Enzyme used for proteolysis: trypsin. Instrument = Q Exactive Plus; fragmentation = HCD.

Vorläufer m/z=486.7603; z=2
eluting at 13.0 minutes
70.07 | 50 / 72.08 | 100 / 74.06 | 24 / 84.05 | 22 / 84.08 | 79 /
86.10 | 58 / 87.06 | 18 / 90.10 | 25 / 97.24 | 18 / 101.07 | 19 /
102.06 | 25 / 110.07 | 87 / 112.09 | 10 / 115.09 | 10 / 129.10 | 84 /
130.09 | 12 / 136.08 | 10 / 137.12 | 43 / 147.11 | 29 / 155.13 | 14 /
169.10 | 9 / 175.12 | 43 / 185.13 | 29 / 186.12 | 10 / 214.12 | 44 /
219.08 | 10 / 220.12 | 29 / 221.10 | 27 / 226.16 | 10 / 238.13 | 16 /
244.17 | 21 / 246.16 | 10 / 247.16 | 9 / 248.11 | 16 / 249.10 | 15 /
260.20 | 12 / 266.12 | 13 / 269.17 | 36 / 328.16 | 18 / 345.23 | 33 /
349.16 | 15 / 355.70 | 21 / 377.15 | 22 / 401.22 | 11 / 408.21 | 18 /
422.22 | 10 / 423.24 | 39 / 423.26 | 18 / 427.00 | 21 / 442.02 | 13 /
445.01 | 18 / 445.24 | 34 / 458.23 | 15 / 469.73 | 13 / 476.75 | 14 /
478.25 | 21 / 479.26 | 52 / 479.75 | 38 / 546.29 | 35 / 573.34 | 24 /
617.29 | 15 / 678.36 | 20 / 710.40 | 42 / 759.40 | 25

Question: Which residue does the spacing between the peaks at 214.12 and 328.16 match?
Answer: The distance between the peaks is 114.04, which fits the residue mass of asparagine (N), 114.04.

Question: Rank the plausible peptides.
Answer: VNNVTPNSK (prob. 0.99)

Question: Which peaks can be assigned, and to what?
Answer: 147.11 = y1 | 445.24 = y4 | 546.29 = y5 | 759.40 = y7 | 214.12 = b2 | 328.16 = b3 | 129.10 = y1-H2O | 130.09 = y1-NH3 | 186.12 = a2 | 70.07 = immonium P | 72.08 = immonium V | 74.06 = immonium T | 84.08 = immonium K-NH3 | 87.06 = immonium N